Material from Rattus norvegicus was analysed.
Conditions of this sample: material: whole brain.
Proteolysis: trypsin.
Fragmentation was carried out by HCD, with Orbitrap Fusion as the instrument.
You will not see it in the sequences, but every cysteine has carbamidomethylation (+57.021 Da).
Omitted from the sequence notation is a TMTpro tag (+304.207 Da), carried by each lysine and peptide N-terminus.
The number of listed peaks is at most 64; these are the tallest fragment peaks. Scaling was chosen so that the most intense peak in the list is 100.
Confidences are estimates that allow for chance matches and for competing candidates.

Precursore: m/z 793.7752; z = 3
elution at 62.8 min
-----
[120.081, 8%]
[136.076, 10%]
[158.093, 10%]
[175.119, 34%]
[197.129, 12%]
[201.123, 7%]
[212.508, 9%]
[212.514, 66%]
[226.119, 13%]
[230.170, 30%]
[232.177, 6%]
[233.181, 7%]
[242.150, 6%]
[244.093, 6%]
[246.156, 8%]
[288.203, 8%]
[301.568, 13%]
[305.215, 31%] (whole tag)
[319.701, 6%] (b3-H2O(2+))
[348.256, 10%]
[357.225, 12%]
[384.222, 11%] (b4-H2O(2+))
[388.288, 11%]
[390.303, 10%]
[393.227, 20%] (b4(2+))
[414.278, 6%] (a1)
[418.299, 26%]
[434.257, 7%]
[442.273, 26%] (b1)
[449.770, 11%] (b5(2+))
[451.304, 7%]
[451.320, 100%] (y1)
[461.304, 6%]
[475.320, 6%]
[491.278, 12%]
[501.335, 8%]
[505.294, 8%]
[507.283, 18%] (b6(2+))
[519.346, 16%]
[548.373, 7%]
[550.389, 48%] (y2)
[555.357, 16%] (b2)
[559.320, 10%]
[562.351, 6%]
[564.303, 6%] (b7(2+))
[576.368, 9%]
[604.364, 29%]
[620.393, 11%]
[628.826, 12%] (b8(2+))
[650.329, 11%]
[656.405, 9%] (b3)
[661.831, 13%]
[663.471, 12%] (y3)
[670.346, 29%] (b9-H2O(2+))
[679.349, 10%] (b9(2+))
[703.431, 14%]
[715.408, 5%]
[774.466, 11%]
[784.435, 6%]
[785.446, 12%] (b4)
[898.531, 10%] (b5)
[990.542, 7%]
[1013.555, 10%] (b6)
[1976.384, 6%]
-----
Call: HITELDNETVMEIVK (confident, 99%)
Mods: only the fixed ones
Mass error: +1.1 ppm
Intensity explained: 43%
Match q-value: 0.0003
From protein: F-box and leucine-rich repeat protein 17 (Fbxl17, A0ABK0KYW3)
Organism: Rattus norvegicus
Order not fixed by the main ion series: V10-E12